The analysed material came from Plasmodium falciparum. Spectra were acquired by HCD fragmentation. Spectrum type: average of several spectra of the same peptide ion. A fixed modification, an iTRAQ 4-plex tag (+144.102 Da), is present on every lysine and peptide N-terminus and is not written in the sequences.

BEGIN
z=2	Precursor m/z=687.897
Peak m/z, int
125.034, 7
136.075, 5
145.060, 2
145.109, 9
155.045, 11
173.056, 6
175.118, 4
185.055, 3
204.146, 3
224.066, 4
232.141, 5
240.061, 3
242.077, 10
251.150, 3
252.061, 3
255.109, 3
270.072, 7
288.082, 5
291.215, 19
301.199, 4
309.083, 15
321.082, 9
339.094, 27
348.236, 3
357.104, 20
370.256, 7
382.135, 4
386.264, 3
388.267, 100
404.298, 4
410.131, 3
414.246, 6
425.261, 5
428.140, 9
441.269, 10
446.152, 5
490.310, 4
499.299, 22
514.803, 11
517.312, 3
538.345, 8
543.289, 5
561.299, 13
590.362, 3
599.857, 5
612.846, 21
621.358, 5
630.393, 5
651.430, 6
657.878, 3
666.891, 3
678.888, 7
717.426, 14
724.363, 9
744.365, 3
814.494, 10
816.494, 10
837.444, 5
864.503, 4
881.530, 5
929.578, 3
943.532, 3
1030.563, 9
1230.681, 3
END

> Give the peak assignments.
b_4 561.299
y_6 814.494
tag ion 145.109
b_5 724.363
y_8 1030.563
y_4 538.345
p-H2O 2+ 678.888
b_3-H2O 414.246
y_5 651.430
b_6 837.444
b_1 232.141
Imm-Y 136.075
b_4-H2O 543.289
y_3 425.261
y_1 175.118
y_7 943.532
a_1 204.146

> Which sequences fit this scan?
SISEYILLHR - almost certain

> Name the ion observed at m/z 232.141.
It is b_1 at m/z 232.141: the first residue (S), charge 1+.

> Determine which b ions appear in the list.
b1, b4, b5 and b6.